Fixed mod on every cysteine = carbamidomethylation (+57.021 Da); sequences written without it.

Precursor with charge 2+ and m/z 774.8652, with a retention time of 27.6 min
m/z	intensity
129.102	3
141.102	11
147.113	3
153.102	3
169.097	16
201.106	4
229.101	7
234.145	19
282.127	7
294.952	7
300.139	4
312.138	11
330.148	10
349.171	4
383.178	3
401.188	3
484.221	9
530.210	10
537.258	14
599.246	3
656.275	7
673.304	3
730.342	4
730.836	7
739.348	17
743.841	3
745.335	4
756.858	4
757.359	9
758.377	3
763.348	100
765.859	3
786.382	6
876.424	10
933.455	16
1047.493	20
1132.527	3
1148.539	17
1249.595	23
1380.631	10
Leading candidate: APMTTNGLPESTDSK
Probability: 99%
Runners-up: nothing close
Mods: none | Elemental formula: C63H105N17O26S | Precursor error: +1.4 ppm | Matched intensity: 93% | Cleavages seen: 12 of 14 | Protein: Serine/threonine-protein phosphatase 4 regulatory subunit 2 (PPP4R2, Q9NY27) | Protein's organism: Homo sapiens | Observed mass: 1547.716 Da | Residues whose order the peaks leave open: P9-E10, S11-T12
What each peak is:
mz,ion
129.10,y1-H2O
141.10,a2
147.11,y1
169.10,b2
201.11,internal PM-CO
229.10,internal PM
234.15,y2
282.13,b3-H2O
300.14,b3
312.14,internal PMT-H2O
330.15,internal PMT
349.17,y3
383.18,b4-H2O
401.19,b4
484.22,b5-H2O
530.21,internal PESTD
537.26,y5
599.25,b6-NH3
656.28,b7-NH3
673.30,b7
730.34,y14-H2O²⁺
730.84,y14-NH3²⁺
739.35,y14²⁺
745.34,y7-H2O
763.35,y7
765.86,prec-H2O²⁺
786.38,b8
876.42,y8
933.46,y9
1047.49,y10
1148.54,y11
1249.60,y12
1380.63,y13

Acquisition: The sample derives from Homo sapiens. Fragmentation was done with HCD.